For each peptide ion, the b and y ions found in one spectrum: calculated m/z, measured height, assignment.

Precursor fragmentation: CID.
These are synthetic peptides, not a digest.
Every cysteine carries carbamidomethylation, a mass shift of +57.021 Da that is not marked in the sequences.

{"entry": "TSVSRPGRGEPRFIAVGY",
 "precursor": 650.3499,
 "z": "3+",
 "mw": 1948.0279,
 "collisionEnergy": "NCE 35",
 "mzs": [182.08, 189.09, 239.10, 266.15, 288.16, 338.17, 343.19, 375.19, 409.21, 413.23, 421.24, 449.75, 461.76, 514.27, 522.29, 526.28, 531.29, 554.79, 628.34, 640.84, 661.35, 669.36, 685.36, 709.88, 714.38, 770.92, 787.93, 806.44, 825.46, 831.45, 841.46, 855.97, 880.98, 884.48, 898.49, 922.51, 924.50, 1027.53, 1051.56, 1108.58, 1418.75],
 "intensities": [1, 1, 13, 1, 1, 2, 1, 1, 1, 1, 14, 8, 2, 100, 1, 3, 8, 5, 5, 12, 2, 1, 2, 23, 2, 6, 3, 12, 13, 5, 2, 11, 7, 12, 1, 83, 10, 1, 1, 9, 1],
 "annotation": ["y1", "b2", "y2", "b5²⁺", "b3", "y3", "b7²⁺", "b4", "y4", "y7²⁺", "b8²⁺", "b9²⁺", "y8²⁺", "b10²⁺", "y5", "y9²⁺", "b5", "y10²⁺", "b6", "b12²⁺", "y12²⁺", "y6", "b7", "y13²⁺", "b13²⁺", "b14²⁺", "y14²⁺", "b15²⁺", "y7", "y15²⁺", "b8", "b16²⁺", "y16²⁺", "b17²⁺", "b9", "y8", "y17²⁺", "b10", "y9", "y10", "y13"]}

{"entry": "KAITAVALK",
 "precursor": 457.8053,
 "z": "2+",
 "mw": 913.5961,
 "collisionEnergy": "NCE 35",
 "mzs": [147.11, 200.14, 243.16, 251.17, 260.20, 292.69, 313.22, 328.21, 331.23, 358.24, 384.75, 393.76, 414.27, 430.30, 485.31, 501.34, 584.38, 602.39, 655.41, 715.47, 768.50, 786.51],
 "intensities": [6, 5, 1, 1, 4, 1, 4, 1, 5, 1, 1, 1, 3, 4, 1, 8, 5, 30, 10, 55, 22, 100],
 "annotation": ["y1", "b2", "b5²⁺", "y5²⁺", "y2", "b6²⁺", "b3", "b7²⁺", "y3", "y7²⁺", "b8²⁺", "y8²⁺", "b4", "y4", "b5", "y5", "b6", "y6", "b7", "y7", "b8", "y8"]}

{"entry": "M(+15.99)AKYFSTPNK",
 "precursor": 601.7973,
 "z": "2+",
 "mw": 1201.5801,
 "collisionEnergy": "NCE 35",
 "mzs": [219.08, 261.16, 329.16, 347.17, 347.18, 358.21, 423.20, 428.71, 459.26, 492.76, 510.24, 528.28, 528.74, 546.29, 657.31, 693.36, 744.34, 845.39, 856.42, 942.44, 984.51, 1055.55, 1056.48],
 "intensities": [9, 7, 3, 9, 9, 53, 1, 7, 13, 32, 23, 10, 10, 26, 20, 57, 8, 50, 100, 2, 22, 4, 16],
 "annotation": ["b2", "y2", "b5²⁺", "b3", "y6²⁺", "y3", "b7²⁺", "y7²⁺", "y4", "y8²⁺", "b4", "y9²⁺", "b9²⁺", "y5", "b5", "y6", "b6", "b7", "y7", "b8", "y8", "y9", "b9"]}

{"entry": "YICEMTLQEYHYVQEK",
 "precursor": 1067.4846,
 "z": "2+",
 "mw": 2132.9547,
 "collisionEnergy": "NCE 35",
 "mzs": [404.21, 437.19, 503.28, 548.26, 566.23, 612.29, 666.35, 697.27, 719.35, 734.82, 784.87, 798.32, 803.40, 816.35, 849.40, 911.40, 929.41, 929.91, 966.47, 985.95, 994.43, 1039.46, 1095.51, 1168.50, 1223.57, 1331.56, 1336.65, 1437.70, 1468.62, 1568.74, 1631.69, 1697.78, 1730.76, 1857.81, 1858.81, 1970.90, 1987.86],
 "intensities": [14, 7, 20, 1, 10, 1, 42, 9, 2, 2, 9, 9, 48, 5, 10, 16, 100, 100, 52, 9, 11, 9, 58, 9, 62, 7, 44, 56, 29, 27, 24, 11, 40, 5, 19, 1, 4],
 "annotation": ["y3", "b3", "y4", "y8²⁺", "b4", "y9²⁺", "y5", "b5", "y11²⁺", "b11²⁺", "y12²⁺", "b6", "y6", "b12²⁺", "y13²⁺", "b7", "y14²⁺", "b14²⁺", "y7", "y15²⁺", "b15²⁺", "b8", "y8", "b9", "y9", "b10", "y10", "y11", "b11", "y12", "b12", "y13", "b13", "y14", "b14", "y15", "b15"]}

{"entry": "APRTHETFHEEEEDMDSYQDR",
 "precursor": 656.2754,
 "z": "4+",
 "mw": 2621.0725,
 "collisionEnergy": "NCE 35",
 "mzs": [209.61, 231.45, 265.14, 282.16, 290.15, 291.14, 314.16, 325.20, 334.65, 346.68, 392.17, 397.20, 418.20, 426.25, 445.87, 457.69, 515.20, 531.90, 539.26, 563.30, 570.24, 581.27, 610.57, 613.92, 644.24, 644.25, 668.30, 668.31, 687.27, 692.35, 708.76, 732.83, 732.95, 735.63, 766.63, 773.29, 783.33, 793.40, 797.35, 816.66, 841.82, 854.86, 914.37, 915.35, 940.46, 965.87, 977.90, 1021.41, 1029.39, 1030.39, 1077.52, 1098.92, 1102.94, 1149.45, 1158.44, 1166.97, 1206.57, 1224.49],
 "intensities": [1, 1, 1, 1, 6, 3, 1, 1, 5, 3, 4, 2, 27, 1, 3, 3, 3, 14, 6, 6, 67, 29, 2, 17, 27, 27, 33, 33, 2, 1, 3, 7, 7, 8, 7, 2, 28, 3, 20, 4, 3, 100, 4, 3, 1, 1, 13, 9, 1, 2, 1, 1, 1, 1, 1, 1, 1, 1],
 "annotation": ["y3²⁺", "b6³⁺", "b7³⁺", "b5²⁺", "y2", "y4²⁺", "b8³⁺", "b3", "y5²⁺", "b6²⁺", "y6²⁺", "b7²⁺", "y3", "b4", "b11³⁺", "y7²⁺", "y8²⁺", "b13³⁺", "b9²⁺", "b5", "b14³⁺", "y4", "y14³⁺", "b15³⁺", "y10²⁺", "y15³⁺", "y5", "b11²⁺", "y16³⁺", "b6", "y11²⁺", "b12²⁺", "y17³⁺", "b18³⁺", "y18³⁺", "y12²⁺", "y6", "b7", "b13²⁺", "b20³⁺", "y13²⁺", "b14²⁺", "y7", "y14²⁺", "b8", "y15²⁺", "b16²⁺", "b17²⁺", "y8", "y16²⁺", "b9", "y17²⁺", "b18²⁺", "y18²⁺", "y9", "b19²⁺", "b10", "b20²⁺"]}

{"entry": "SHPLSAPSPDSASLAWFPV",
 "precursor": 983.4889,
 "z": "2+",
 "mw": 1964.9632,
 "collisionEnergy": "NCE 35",
 "mzs": [322.15, 362.21, 435.24, 522.27, 548.29, 574.27, 593.30, 619.32, 674.33, 690.36, 709.85, 732.41, 777.39, 802.89, 819.44, 874.44, 876.42, 890.48, 924.95, 977.51, 989.47, 1076.50, 1092.54, 1147.54, 1189.59, 1234.57, 1347.65, 1373.67, 1418.69, 1444.71, 1531.74, 1604.77, 1741.88, 1751.84],
 "intensities": [1, 8, 1, 1, 1, 1, 2, 1, 1, 1, 2, 1, 3, 14, 2, 1, 100, 1, 8, 1, 1, 1, 1, 3, 2, 2, 6, 4, 12, 1, 1, 23, 1, 32],
 "annotation": ["b3", "y3", "b4", "b5", "y4", "b12²⁺", "b6", "y5", "b14²⁺", "b7", "b15²⁺", "y6", "b8", "b16²⁺", "y7", "b9", "b17²⁺", "y8", "b18²⁺", "y9", "b10", "b11", "y10", "b12", "y11", "b13", "b14", "y13", "b15", "y14", "y15", "b16", "y17", "b17"]}

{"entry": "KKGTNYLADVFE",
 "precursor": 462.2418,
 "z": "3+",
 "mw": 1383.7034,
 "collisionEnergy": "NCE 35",
 "mzs": [148.06, 208.14, 257.20, 265.16, 295.13, 314.22, 346.69, 394.20, 403.23, 415.27, 438.75, 496.26, 509.22, 529.31, 545.80, 580.26, 619.33, 628.81, 692.37, 693.35, 805.46, 856.41, 876.49, 991.52, 1090.59, 1128.52],
 "intensities": [6, 1, 1, 1, 5, 1, 1, 1, 1, 1, 1, 1, 1, 1, 16, 1, 100, 1, 1, 1, 1, 1, 1, 1, 1, 1],
 "annotation": ["y1", "b4²⁺", "b2", "b5²⁺", "y2", "b3", "b6²⁺", "y3", "b7²⁺", "b4", "b8²⁺", "b9²⁺", "y4", "b5", "b10²⁺", "y5", "b11²⁺", "y11²⁺", "b6", "y6", "b7", "y7", "b8", "b9", "b10", "y10"]}

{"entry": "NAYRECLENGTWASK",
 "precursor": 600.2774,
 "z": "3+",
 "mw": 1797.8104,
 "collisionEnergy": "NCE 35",
 "mzs": [186.09, 234.14, 246.13, 253.13, 296.66, 305.18, 317.65, 325.17, 349.15, 382.19, 397.67, 446.71, 454.21, 491.26, 503.25, 505.25, 575.75, 583.27, 592.31, 634.29, 647.79, 649.33, 654.79, 725.84, 747.83, 763.37, 783.34, 794.33, 807.37, 826.86, 842.89, 892.42, 907.41, 1005.50, 1036.45, 1150.49, 1165.53, 1294.57, 1308.56, 1494.64],
 "intensities": [3, 3, 1, 1, 1, 4, 1, 1, 2, 3, 3, 4, 7, 7, 2, 3, 14, 12, 17, 2, 2, 16, 3, 8, 3, 33, 6, 6, 100, 3, 10, 13, 6, 2, 3, 1, 1, 1, 1, 1],
 "annotation": ["b2", "y2", "y4²⁺", "b4²⁺", "y5²⁺", "y3", "b5²⁺", "y6²⁺", "b3", "y7²⁺", "b6²⁺", "y8²⁺", "b7²⁺", "y4", "y9²⁺", "b4", "b9²⁺", "y10²⁺", "y5", "b5", "y11²⁺", "y6", "b11²⁺", "y12²⁺", "b12²⁺", "y7", "b13²⁺", "b6", "y13²⁺", "b14²⁺", "y14²⁺", "y8", "b7", "y9", "b8", "b9", "y10", "y11", "b11", "b12"]}

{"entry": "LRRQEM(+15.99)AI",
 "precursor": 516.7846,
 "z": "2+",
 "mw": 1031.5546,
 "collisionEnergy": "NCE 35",
 "mzs": [203.14, 270.19, 277.68, 342.20, 350.17, 382.19, 415.72, 426.29, 451.24, 460.24, 479.22, 554.35, 607.28, 683.39, 763.38, 919.48],
 "intensities": [4, 2, 4, 37, 4, 1, 8, 6, 14, 100, 1, 3, 1, 2, 5, 1],
 "annotation": ["y2", "b2", "b4²⁺", "b5²⁺", "y3", "y6²⁺", "b6²⁺", "b3", "b7²⁺", "y7²⁺", "y4", "b4", "y5", "b5", "y6", "y7"]}